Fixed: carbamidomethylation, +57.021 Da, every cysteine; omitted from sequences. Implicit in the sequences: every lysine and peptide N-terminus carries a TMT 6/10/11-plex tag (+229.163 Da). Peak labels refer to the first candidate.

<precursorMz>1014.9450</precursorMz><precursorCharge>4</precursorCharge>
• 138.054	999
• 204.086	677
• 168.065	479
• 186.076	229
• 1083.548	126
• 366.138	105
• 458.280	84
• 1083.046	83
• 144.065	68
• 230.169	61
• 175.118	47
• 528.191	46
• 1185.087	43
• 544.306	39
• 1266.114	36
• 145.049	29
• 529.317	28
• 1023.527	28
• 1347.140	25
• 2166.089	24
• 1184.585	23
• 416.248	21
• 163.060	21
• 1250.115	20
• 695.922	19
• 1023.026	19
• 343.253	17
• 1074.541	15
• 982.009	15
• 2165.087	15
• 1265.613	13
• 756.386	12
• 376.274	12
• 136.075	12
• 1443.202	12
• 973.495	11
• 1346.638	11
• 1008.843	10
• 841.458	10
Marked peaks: 175.118 y1, 343.253 b1, 458.280 b2, 529.317 b3, 841.458 b6, 138.054 HexNAc fragment, 144.065 HexNAc fragment, 168.065 HexNAc-2H2O, 186.076 HexNAc-H2O, 204.086 HexNAc, 366.138 HexHexNAc, 528.191 Hex2HexNAc, 1083.046 Y1^2+, 1184.585 Y2^2+, 1265.613 Y3^2+, 1346.638 Y4^2+, 2165.087 Y1, 230.169 intact tag, 1083.548 Y1^2+ iso1, 1185.087 Y2^2+ iso1, 1266.114 Y3^2+ iso1, 1347.140 Y4^2+ iso1, 2166.089 Y1 iso1
Ranked matches:
1. LDAPTNLQFVNETDR carrying about 2093 Da of N-glycan of unsettled composition, taking the precursor as the M+2 isotope peak	90%

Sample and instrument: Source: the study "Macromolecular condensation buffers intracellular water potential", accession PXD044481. In terms of species, the sample is from Mus musculus. Sample conditions: material: primary lung fibroblasts; tmt channels: control, hypoosmotic, hyperosmotic, low temperature, high temperature (duplicates) mixed in one run. Digestion of the proteins employed trypsin. The measurements used Q Exactive as the mass spectrometer and HCD for fragmentation.